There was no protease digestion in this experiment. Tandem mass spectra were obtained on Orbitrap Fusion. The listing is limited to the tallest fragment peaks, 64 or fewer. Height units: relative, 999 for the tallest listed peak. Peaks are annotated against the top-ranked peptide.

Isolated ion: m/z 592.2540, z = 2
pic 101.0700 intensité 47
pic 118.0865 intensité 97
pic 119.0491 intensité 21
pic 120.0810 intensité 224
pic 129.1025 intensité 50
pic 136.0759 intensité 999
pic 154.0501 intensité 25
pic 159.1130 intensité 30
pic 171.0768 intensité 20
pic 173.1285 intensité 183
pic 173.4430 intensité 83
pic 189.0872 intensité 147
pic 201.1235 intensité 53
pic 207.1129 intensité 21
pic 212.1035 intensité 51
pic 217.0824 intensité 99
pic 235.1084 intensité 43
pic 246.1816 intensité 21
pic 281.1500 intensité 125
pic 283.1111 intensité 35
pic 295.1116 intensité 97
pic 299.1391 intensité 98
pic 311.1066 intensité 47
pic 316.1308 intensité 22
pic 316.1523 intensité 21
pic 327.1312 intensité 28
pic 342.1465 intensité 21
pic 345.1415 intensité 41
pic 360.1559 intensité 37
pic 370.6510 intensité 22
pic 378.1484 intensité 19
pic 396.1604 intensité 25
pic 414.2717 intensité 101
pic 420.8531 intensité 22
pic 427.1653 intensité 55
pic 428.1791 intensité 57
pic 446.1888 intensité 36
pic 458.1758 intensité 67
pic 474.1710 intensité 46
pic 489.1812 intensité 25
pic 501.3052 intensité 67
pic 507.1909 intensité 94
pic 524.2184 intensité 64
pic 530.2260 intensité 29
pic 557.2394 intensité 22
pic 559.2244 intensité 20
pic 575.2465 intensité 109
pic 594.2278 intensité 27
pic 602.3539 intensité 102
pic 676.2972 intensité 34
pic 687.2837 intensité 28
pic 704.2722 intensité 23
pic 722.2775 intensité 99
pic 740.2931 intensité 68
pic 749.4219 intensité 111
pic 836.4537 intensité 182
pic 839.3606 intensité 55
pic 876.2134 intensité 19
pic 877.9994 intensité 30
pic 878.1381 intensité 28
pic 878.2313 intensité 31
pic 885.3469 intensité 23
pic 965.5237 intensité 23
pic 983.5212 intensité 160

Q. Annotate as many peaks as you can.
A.
- 118.0865: y(1)
- 281.1500: y(2)
- 839.3606: y(6)
- 217.0824: b(2)
- 345.1415: b(3)
- 446.1888: b(4)
- 740.2931: b(6)
- 327.1312: b(3)-18
- 428.1791: b(4)-18
- 575.2465: b(5)-18
- 676.2972: b(6)-64
- 722.2775: b(6)-18
- 885.3469: b(7)-18
- 189.0872: a(2)
- 283.1111: M[Oxidation]Y-28 internal
- 295.1116: FM[Oxidation] internal
- 311.1066: M[Oxidation]Y internal
- 378.1484: TFM[Oxidation]-18 internal
- 396.1604: TFM[Oxidation] internal
- 458.1758: FM[Oxidation]Y internal
- 474.1710: M[Oxidation]YY internal
- 524.2184: QTFM[Oxidation] internal
- 559.2244: TFM[Oxidation]Y internal
- 101.0700: Imm-Q
- 120.0810: Imm-F
- 136.0759: Imm-Y

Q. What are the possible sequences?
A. SEQTFM[Oxidation]YYV, 0.99
Likely interfering peptide: SLFSFTSPAVK (2+, m/z 592.32): b(2) 201.1235, y(2) 246.1816, y(4) 414.2717, y(5) 501.3052, y(6) 602.3539, y(7) 749.4219, y(8) 836.4537, y(9) 983.5212